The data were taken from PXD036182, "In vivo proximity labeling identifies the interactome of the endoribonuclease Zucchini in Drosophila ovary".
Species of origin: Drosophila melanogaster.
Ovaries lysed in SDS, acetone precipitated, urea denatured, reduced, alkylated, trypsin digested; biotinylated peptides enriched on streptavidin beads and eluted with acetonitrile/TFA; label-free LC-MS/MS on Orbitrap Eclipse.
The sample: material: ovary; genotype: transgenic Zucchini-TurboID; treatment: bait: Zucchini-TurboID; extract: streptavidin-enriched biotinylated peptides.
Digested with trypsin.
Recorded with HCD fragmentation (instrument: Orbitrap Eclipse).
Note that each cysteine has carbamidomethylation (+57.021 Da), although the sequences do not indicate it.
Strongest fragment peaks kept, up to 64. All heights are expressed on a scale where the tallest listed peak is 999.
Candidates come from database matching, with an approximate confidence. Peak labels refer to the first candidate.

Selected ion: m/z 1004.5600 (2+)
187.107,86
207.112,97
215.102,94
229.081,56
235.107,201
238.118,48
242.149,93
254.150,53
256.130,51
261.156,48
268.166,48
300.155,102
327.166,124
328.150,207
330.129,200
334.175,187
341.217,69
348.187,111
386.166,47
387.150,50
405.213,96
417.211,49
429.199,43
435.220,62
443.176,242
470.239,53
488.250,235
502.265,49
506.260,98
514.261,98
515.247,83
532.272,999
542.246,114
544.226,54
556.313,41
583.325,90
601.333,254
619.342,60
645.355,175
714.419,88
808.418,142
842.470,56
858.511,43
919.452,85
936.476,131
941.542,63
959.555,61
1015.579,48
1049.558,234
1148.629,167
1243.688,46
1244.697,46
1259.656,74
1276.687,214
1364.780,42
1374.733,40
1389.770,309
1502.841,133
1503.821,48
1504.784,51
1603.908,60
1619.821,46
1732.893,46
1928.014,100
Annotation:
mz,ion
261.156,y2
348.187,y3
435.220,y4
532.272,y5
645.355,y6
808.418,y7
936.476,y8
1049.558,y9
1148.629,y10
1276.687,y11
1389.770,y12
1502.841,y13
1603.908,y14
235.107,b2
334.175,b3
405.213,b4
506.260,b5
619.342,b6
959.555,b9
417.211,y4-18
514.261,y5-18
515.247,y5-17
919.452,y8-17
1259.656,y11-17
488.250,b5-18
601.333,b6-18
714.419,b7-18
842.470,b8-18
941.542,b9-18
207.112,a2
242.149,internal IQ
341.217,internal IQV
386.166,internal PSSN
502.265,internal QYLP
ID: SFVATIIQVLQYLPSSNK
Estimated confidence: 99%
Next best: none
Modified residues: none | Molecular formula: C93H150N22O27 | Theoretical neutral mass: 2007.1041 Da | Mass error: +0.7 ppm | Share of listed intensity explained: 68% | Backbone bonds with an ion: 15 of 17 | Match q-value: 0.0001